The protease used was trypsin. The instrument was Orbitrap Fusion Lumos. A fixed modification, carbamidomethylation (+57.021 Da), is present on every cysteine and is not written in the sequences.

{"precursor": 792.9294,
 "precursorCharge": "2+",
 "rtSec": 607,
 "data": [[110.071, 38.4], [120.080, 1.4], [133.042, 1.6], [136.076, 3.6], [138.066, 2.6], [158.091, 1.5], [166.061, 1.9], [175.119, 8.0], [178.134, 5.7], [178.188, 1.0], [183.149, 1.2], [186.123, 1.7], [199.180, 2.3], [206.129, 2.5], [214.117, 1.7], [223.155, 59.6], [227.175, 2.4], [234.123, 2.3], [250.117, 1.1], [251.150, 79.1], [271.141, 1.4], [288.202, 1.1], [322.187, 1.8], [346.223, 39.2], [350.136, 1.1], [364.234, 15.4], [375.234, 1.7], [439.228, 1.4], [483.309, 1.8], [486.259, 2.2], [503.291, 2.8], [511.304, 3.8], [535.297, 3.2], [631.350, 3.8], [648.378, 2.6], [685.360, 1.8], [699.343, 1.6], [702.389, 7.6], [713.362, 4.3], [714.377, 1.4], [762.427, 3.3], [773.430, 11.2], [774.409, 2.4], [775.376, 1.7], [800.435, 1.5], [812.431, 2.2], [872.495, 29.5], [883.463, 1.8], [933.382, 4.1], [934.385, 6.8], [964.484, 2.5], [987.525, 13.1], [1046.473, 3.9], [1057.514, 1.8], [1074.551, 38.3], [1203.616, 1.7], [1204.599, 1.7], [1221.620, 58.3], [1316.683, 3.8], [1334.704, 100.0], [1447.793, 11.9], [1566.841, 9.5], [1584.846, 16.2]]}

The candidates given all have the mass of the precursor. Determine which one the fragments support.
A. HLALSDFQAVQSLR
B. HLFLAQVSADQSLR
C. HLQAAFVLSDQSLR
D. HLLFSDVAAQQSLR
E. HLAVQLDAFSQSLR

D, HLLFSDVAAQQSLR. Tally of matched b and y ions: 8 for A, 9 for B, 7 for C, 19 for D and 8 for E.

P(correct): 99%
Fragment annotation: 110.071 -> Imm-H, 120.080 -> Imm-F, 158.091 -> y1-NH3, 175.119 -> y1, 199.180 -> LL-CO internal, 223.155 -> a2, 227.175 -> LL internal, 251.150 -> b2, 271.141 -> AAQ internal, 288.202 -> y2, 346.223 -> b3-H2O, 350.136 -> FSD internal, 364.234 -> b3, 375.234 -> y3, 483.309 -> a4, 486.259 -> y4-NH3, 503.291 -> y4, 511.304 -> b4, 631.350 -> y5, 685.360 -> y6-NH3, 702.389 -> y6, 713.362 -> b6, 773.430 -> y7, 812.431 -> b7, 872.495 -> y8, 883.463 -> b8, 987.525 -> y9, 1057.514 -> y10-NH3, 1074.551 -> y10, 1203.616 -> y11-H2O, 1204.599 -> y11-NH3, 1221.620 -> y11, 1316.683 -> y12-H2O, 1334.704 -> y12, 1447.793 -> y13, 1584.846 -> p